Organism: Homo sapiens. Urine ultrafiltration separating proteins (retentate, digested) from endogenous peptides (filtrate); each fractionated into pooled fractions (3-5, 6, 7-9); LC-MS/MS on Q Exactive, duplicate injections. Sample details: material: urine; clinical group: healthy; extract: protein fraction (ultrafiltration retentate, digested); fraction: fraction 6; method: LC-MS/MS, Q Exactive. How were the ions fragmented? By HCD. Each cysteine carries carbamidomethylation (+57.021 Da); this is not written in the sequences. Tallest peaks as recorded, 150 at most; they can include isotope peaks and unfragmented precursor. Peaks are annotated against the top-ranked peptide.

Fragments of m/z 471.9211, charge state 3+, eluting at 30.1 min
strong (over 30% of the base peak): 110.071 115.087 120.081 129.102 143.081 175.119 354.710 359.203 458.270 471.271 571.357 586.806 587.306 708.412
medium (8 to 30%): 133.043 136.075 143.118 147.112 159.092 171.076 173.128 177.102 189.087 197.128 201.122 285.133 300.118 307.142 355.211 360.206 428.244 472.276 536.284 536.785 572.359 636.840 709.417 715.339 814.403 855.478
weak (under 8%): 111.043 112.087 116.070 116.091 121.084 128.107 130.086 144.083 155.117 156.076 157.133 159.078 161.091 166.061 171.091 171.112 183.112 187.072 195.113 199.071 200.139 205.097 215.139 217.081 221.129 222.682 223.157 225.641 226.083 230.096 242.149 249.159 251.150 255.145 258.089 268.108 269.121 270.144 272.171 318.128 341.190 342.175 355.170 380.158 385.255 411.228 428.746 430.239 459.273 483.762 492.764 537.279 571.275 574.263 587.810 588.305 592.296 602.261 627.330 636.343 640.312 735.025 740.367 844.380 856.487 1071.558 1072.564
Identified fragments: 175.119 y1 +R, 359.203 y3 +PS, 458.270 y4 +V, 571.357 y5 +L, 708.412 y6 +H, 354.710 y6++, 855.478 y7 +F, 428.244 y7++, 492.764 y8++ +E, 1071.558 y9 +S, 536.284 y9++, 586.806 y10++ +T, 636.343 y11++ +V, 143.081 b2 +AA, 242.149 b3 +V, 341.190 y3-H2O, 342.175 y3-NH3, 221.129 y4-NH3++, 483.762 y8-H2O++, 627.330 y11-H2O++, 115.087 a2, 143.118 internal-AV-CO, 161.091 internal-TS-CO, 171.076 internal-TS-H2O, 171.112 internal-AV, 173.128 internal-VT-CO, 183.112 internal-VT-H2O, 189.087 internal-TS, 197.128 internal-VP, 199.071 internal-SE-H2O, 201.122 internal-VT, 217.081 internal-SE, 223.157 internal-HL-CO, 251.150 internal-HL, 285.133 internal-FH, 300.118 internal-TSE-H2O, 318.128 internal-TSE, 110.071 immonium H, 112.087 immonium R-NH3, 120.081 immonium F, 116.091 a2 isotope, 121.084 immonium F isotope, 144.083 b2 isotope, 355.211 y6++ isotope, 360.206 y3 isotope, 428.746 y7++ isotope, 459.273 y4 isotope, 536.785 y9++ isotope, 572.359 y5 isotope, 587.306 y10++ isotope, 587.810 y10++ 2nd isotope, 709.417 y6 isotope, 856.487 y7 isotope, 1072.564 y9 isotope
Potential peptides:
1. AAVTSEFHLVPSR (confident, 98%)
Modifications: none
Chemical formula: C63H100N18O19
Calculated mass: 1412.7412 Da
Organism: Homo sapiens
Precursor neutral mass: 1412.741 Da
Order taken from the database: P11-S12